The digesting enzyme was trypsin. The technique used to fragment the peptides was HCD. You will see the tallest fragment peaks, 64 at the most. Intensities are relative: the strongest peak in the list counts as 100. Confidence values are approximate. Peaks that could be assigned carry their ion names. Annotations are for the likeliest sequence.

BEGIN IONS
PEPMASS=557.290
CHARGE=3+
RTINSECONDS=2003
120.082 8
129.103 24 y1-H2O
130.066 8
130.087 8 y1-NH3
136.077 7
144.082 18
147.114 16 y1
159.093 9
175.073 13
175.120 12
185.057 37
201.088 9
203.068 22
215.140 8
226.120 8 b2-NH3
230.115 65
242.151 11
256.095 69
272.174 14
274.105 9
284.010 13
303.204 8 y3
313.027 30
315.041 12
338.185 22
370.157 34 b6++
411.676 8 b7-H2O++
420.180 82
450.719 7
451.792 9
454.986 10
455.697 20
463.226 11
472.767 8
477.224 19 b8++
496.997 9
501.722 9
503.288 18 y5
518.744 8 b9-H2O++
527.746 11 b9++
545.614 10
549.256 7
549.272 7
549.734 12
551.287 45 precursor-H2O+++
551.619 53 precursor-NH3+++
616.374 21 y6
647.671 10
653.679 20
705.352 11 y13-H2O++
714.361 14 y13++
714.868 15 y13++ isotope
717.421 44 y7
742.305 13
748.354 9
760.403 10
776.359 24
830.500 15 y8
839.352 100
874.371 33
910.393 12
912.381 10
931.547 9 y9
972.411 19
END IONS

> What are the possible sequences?
NKEDHDTLTLAEGVK (confidence 0.99)

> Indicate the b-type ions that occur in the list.
b6, b8 and b9.

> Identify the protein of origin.
Storkhead-box protein 2 (STOX2, Q9P2F5), residues 620 to 634.

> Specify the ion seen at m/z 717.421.
The ion y7 accounts for m/z 717.421: the last 7 residues (TLAEGVK), charge 1+.